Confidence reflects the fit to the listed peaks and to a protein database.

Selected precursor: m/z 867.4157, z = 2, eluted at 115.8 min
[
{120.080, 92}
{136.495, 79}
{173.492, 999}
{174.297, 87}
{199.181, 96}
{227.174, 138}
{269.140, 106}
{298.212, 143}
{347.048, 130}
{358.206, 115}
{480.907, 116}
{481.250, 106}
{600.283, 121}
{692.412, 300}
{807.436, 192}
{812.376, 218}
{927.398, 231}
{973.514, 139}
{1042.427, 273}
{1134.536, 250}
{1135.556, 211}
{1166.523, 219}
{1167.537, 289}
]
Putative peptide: (fo)-GNPFRPDDDGIFVTR, probability 30%; else something else, probability 70%
Precursor neutral mass: 1732.817 Da
Assigned peaks:
692.41,y6
1042.43,b9
1134.54,y10
927.40,b8
812.38,b7
807.44,y7
600.28,b5
358.21,y3-NH3
120.08,imm(F)

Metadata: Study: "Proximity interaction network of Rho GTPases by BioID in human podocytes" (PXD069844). The origin of the sample is Homo sapiens. Sample conditions: material: immortalized podocytes, streptavidin pulldown. Protease for the digest: trypsin. Acquired on Orbitrap Fusion.